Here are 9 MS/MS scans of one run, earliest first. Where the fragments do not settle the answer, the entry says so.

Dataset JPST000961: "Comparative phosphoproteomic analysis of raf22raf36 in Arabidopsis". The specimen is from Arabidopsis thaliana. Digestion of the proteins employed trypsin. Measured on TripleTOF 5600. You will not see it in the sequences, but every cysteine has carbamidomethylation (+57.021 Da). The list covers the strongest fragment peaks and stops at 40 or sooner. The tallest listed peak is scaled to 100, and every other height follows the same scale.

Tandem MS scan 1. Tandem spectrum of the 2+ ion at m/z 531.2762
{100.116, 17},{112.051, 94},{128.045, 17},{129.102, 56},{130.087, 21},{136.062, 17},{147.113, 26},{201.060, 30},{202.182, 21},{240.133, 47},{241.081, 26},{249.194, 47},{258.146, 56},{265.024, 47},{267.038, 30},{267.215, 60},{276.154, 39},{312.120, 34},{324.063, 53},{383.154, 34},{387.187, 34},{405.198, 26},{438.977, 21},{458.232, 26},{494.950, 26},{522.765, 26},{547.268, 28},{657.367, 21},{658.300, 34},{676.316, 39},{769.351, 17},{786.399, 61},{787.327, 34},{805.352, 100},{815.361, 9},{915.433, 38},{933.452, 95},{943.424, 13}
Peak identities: y1 +K = 147.11 | y2 +E = 276.15 | y3 +E = 405.20 | y5 +AA = 547.27 | y6 +E = 676.32 | y7 +E = 805.35 | y8 +K = 933.45 | b4^2 = 258.15 | b6 +AA = 657.37 | b7 +E = 786.40 | b8 +E = 915.43 | b8^2 = 458.23 | y1-H2O = 129.10 | y1-NH3 = 130.09 | y3-H2O = 387.19 | y6-H2O = 658.30 | prec-NH3^2 = 522.77
First choice: KKEEAAEEK
Estimated probability: 99%

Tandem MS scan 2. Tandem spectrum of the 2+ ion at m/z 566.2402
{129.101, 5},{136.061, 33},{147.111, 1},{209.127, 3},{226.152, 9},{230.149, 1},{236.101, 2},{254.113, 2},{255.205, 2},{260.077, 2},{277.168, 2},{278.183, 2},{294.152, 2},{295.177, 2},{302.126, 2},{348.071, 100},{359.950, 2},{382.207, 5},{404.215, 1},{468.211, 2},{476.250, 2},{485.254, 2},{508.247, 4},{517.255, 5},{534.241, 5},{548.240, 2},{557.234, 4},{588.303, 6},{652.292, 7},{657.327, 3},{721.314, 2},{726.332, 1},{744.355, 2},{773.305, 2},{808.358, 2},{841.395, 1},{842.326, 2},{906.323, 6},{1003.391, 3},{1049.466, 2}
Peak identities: y1 +K = 147.11 | y2 +M[+15.9949] = 294.15 | y4 +SS = 468.21 | y6 +PS = 652.29 | y8 +SS[+79.9663] = 906.32 | y9 +P = 1003.39 | b2 +KP = 226.15 | y1-H2O = 129.10 | y2-CH4SO = 230.15 | y4-CH4SO = 404.22 | y7-H3PO4 = 721.31 | y8-H3PO4 = 808.36 | y8-CH4SO = 842.33 | b2-NH3 = 209.13 | b3-H2O = 295.18 | b4-H3PO4 = 382.21 | prec-H3PO4^2 = 517.26 | prec-CH4SO^2 = 534.24 | prec-H2O^2 = 557.23
First choice: KPSS[+79.9663]PSSSM[+15.9949]K
Estimated probability: 75%
Competing matches: KPS[+79.9663]SPSSSM[+15.9949]K (20%)

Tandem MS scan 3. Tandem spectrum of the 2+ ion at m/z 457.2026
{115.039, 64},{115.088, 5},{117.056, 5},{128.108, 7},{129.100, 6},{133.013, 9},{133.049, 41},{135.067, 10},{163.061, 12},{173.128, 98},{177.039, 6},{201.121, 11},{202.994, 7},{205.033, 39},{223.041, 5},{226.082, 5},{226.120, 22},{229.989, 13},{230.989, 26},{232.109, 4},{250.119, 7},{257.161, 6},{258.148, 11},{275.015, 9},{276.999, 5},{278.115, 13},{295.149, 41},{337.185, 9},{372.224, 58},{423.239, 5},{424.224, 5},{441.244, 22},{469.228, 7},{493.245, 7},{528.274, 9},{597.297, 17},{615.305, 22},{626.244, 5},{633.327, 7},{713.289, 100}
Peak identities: y3 +PQK = 372.22 | y5 +SS[+79.9663] = 626.24 | y6 +S = 713.29 | b2 +SL = 201.12 | y2-H2O = 257.16 | y2-NH3 = 258.15 | y4-H3PO4 = 441.24 | y5-H3PO4 = 528.27 | y6-H3PO4 = 615.31 | a2 = 173.13 | PQ internal = 226.12
First choice: SLSSS[+79.9663]PQK
Estimated probability: 85%
Competing matches: SLSS[+79.9663]SPQK (5%)

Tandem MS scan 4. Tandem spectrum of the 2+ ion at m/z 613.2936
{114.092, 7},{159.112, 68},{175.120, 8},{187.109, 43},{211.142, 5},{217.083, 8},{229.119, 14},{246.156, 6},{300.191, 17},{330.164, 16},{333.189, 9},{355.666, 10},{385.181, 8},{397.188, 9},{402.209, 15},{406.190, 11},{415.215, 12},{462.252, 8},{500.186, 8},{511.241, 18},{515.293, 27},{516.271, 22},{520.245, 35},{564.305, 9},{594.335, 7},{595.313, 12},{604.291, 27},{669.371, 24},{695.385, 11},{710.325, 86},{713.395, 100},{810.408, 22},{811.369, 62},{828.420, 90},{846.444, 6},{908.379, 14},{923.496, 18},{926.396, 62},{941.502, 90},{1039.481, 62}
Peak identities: y1 +R = 175.12 | y2 +A = 246.16 | y3 +S = 333.19 | y4 +S[+79.9663] = 500.19 | y6 +PL = 710.33 | y6^2 = 355.67 | y7 +T = 811.37 | y7^2 = 406.19 | y8 +D = 926.40 | y9 +L = 1039.48 | y9^2 = 520.25 | b2 +SV = 187.11 | b3 +L = 300.19 | b4 +D = 415.22 | b5 +T = 516.27 | y4-H3PO4 = 402.21 | y5-H3PO4 = 515.29 | y7-H3PO4 = 713.40 | y7-H2O^2 = 397.19 | y8-H3PO4 = 828.42 | y8-H2O = 908.38 | y9-H3PO4 = 941.50 | y9-H2O^2 = 511.24 | b6-H2O = 595.31 | a2 = 159.11 | prec-H3PO4^2 = 564.31 | prec-H2O^2 = 604.29 | DT internal = 217.08 | LD internal = 229.12 | LDT internal = 330.16
First choice: SVLDTPLS[+79.9663]SAR
Estimated probability: 85%
Competing matches: SVLDTPLSS[+79.9663]AR (10%)

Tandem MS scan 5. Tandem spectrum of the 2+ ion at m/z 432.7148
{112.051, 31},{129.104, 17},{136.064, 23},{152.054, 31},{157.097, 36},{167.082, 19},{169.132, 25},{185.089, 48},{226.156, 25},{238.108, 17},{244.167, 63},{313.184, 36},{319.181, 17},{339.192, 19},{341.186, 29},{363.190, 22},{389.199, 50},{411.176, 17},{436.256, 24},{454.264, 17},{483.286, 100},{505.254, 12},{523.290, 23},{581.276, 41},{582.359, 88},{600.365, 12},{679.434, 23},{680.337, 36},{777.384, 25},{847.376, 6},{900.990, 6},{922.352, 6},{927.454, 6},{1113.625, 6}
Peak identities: y5 = 581.28 | y6 +V = 680.34 | y7 +P = 777.38 | y7^2 = 389.20 | b2 +SP = 185.09 | b5 +VAV = 454.26 | y3-H3PO4 = 313.18 | y5-H3PO4 = 483.29 | y6-H3PO4 = 582.36 | b2-H2O = 167.08 | b5-H2O = 436.26 | a2 = 157.10
First choice: SPVAVPS[+79.9663]K
Estimated probability: 98%

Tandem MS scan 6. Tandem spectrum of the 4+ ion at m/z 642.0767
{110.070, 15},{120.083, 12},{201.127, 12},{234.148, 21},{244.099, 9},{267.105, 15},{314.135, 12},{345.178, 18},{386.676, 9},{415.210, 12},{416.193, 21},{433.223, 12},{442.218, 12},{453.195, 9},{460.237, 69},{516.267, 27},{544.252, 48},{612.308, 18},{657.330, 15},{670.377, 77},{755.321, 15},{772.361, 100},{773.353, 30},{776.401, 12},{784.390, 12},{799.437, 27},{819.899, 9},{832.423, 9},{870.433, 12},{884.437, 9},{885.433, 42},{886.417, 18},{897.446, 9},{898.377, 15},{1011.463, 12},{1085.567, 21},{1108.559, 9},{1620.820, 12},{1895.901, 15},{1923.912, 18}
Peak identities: y2 +SK = 234.15 | y4 +PE = 460.24 | y6 +PL = 670.38 | y14^2 = 784.39 | b4 = 416.19 | b5 +Q = 544.25 | b6 +L = 657.33 | b7 +D = 772.36 | b7^2 = 386.68 | b8 +L = 885.43 | b10 +LS = 1085.57 | b14^2 = 776.40 | b15^2 +S = 819.90 | b17 +QE = 1895.90 | y3-H2O = 345.18 | y15-NH3^2 = 832.42 | b7-NH3 = 755.32 | b15-H2O = 1620.82 | PES internal = 314.14 | immonium H = 110.07
First choice: RDGSQLDLLSVHETSQEPLPESK
Estimated probability: 99%

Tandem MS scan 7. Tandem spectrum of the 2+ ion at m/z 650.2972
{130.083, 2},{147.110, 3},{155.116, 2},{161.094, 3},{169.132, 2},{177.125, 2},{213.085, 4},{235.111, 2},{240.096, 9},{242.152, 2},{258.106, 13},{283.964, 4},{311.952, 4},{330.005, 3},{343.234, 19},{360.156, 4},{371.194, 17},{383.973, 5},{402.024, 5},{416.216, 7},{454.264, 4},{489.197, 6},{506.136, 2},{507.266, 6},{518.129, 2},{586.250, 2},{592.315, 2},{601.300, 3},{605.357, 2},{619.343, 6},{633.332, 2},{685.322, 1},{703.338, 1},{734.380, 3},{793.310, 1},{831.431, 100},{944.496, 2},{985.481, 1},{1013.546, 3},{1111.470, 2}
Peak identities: y1 +K = 147.11 | y3 +PV = 343.23 | y5 +FE = 619.34 | y6 +D = 734.38 | y7 +P = 831.43 | y7^2 = 416.22 | y8 +I = 944.50 | y4-H2O = 454.26 | y9-H3PO4 = 1013.55 | y9-H3PO4^2 = 507.27 | b3-H3PO4 = 258.11 | b4-H3PO4 = 371.19 | a2 = 161.09 | prec-H3PO4^2 = 601.30 | PD internal = 213.09 | PDF internal = 360.16 | PDFE internal = 489.20 | PDFEP internal = 586.25 | PDFEPV internal = 685.32
First choice: TSS[+79.9663]IPDFEPVK
Estimated probability: 80%
Competing matches: TS[+79.9663]SIPDFEPVK (10%); T[+79.9663]SSIPDFEPVK (5%)

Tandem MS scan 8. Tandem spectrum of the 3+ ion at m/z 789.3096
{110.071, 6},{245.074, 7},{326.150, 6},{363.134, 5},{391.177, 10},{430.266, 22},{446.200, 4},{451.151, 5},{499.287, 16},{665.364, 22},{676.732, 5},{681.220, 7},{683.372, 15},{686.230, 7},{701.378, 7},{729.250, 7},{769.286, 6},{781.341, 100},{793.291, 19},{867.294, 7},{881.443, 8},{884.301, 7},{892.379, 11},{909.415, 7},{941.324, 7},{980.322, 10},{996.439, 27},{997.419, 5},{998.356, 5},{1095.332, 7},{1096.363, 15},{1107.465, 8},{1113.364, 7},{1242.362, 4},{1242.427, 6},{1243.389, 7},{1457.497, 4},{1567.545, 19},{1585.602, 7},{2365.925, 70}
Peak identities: y4 = 430.27 | y7 +PSS[+79.9663] = 781.34 | y7^2 = 391.18 | y8 +Q = 909.42 | y9 +S = 996.44 | b7 = 769.29 | b8 +D = 884.30 | b9 +G = 941.32 | b10 +G = 998.36 | b11 +D = 1113.36 | b12 +E = 1242.43 | b14 +QS = 1457.50 | b14^2 = 729.25 | b15^2 +Q = 793.29 | y5-H3PO4 = 499.29 | y7-H3PO4 = 683.37 | y8-NH3 = 892.38 | y8-H2O^2 = 446.20 | y10-NH3 = 1107.47 | b3-H2O = 363.13 | b4-NH3 = 451.15 | b6-NH3 = 681.22 | b10-H2O = 980.32 | b11-NH3 = 1096.36 | b13-H2O^2 = 676.73 | b15-H2O = 1567.55 | immonium H = 110.07
First choice: QDHSDDADGGDEQSQPSS[+79.9663]PSVK
Estimated probability: 98%

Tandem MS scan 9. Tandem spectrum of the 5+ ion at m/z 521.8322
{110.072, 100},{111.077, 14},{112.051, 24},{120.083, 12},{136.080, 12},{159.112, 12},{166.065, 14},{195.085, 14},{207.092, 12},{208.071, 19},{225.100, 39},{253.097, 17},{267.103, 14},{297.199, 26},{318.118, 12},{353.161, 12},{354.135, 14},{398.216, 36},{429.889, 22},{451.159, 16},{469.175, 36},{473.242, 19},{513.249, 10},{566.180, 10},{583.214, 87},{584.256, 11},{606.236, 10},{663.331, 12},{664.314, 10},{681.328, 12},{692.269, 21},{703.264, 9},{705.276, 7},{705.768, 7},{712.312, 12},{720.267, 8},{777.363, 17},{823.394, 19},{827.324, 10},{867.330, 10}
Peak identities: y3 +HNK = 398.22 | y4 +D = 513.25 | y6 +PA = 681.33 | y8 +AA = 823.39 | b2 +SH = 225.10 | b3 +E = 354.14 | b4 +D = 469.18 | b5 +N = 583.21 | b7 +PF = 827.32 | b13^2 = 705.28 | y6-H2O = 663.33 | y6-NH3 = 664.31 | b2-H2O = 207.09 | b4-H2O = 451.16 | b5-NH3 = 566.18 | b8-NH3 = 867.33 | GGHT internal = 353.16 | immonium H = 110.07 | immonium F = 120.08 | immonium H+i = 111.08
First choice: SHEDNPFGGHTDDHHVAAPADHNK
Estimated probability: 90%